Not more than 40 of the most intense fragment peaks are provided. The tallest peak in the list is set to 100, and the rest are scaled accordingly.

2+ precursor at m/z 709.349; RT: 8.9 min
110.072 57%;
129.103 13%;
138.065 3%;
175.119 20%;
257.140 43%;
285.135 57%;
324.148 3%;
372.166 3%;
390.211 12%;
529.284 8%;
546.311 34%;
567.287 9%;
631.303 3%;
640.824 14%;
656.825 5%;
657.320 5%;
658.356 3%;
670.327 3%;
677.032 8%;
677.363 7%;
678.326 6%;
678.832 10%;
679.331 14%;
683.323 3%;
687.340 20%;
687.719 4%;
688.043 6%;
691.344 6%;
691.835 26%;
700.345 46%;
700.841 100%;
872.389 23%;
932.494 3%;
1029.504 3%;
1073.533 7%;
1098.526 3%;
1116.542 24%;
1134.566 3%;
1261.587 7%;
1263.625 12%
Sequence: HFSNTGLDRNTR - 99%
Elemental formula: C58H92N22O20
Matched intensity: 72%
Bond coverage: 7 of 11
Order taken from the database: T5-D8, N10-T11
Assigned peaks:
m/z 110.072: Imm-H
m/z 175.119: y1
m/z 257.140: a2
m/z 285.135: b2
m/z 372.166: b3
m/z 390.211: y3
m/z 529.284: y4-NH3
m/z 546.311: y4
m/z 567.287: y10++
m/z 640.824: y11++
m/z 700.345: p-H2O++
m/z 700.841: p-NH3++
m/z 872.389: b8
m/z 932.494: y8
m/z 1029.504: y9-NH3
m/z 1116.542: y10-NH3

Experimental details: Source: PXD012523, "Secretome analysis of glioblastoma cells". The sample is from Homo sapiens. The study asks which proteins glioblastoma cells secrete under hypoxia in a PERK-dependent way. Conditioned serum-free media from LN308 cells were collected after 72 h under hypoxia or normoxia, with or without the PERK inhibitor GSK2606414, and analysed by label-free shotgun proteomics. Sample conditions: strain: LN308 glioblastoma cell line; material: conditioned medium (secretome); medium: serum-free DMEM; extract: ethanol-precipitated proteins, tryptic digest. The peptides result from digestion with trypsin. The spectra come from Q Exactive, and fragmentation was by HCD.